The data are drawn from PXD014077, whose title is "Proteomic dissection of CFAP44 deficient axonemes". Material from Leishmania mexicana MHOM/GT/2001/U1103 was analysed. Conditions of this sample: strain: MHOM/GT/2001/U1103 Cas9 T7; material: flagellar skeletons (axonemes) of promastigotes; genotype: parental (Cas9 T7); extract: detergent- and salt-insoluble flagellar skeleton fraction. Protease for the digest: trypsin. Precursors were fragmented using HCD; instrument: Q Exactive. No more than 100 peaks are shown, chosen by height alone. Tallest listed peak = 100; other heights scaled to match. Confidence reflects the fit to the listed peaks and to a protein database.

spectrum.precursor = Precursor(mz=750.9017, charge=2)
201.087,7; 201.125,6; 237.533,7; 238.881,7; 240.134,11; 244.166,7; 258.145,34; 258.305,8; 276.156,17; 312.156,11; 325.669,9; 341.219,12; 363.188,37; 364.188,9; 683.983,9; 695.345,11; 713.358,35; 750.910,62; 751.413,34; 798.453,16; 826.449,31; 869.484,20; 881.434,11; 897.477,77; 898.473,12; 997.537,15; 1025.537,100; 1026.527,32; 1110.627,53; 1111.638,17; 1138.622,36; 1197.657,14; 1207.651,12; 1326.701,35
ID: EALRENLAQLSEK
Match probability: 99%
Mods: none
Calculated mass: 1499.7944 Da
Share of listed intensity explained: 77%
Order not shown by the fragments: E1-A2, L3-N6, E12-K13
Peak identities:
201.087	b2
201.125	internal LS
258.145	y2-H2O
276.156	y2
363.188	y3
364.188	y3 M+1
695.345	b6-H2O
713.358	b6
750.910	parent^2
751.413	parent^2 M+1
826.449	b7
869.484	a8
897.477	b8
898.473	b8 M+1
997.537	a9
1025.537	b9
1110.627	a10
1111.638	a10 M+1
1138.622	b10
1207.651	b11-H2O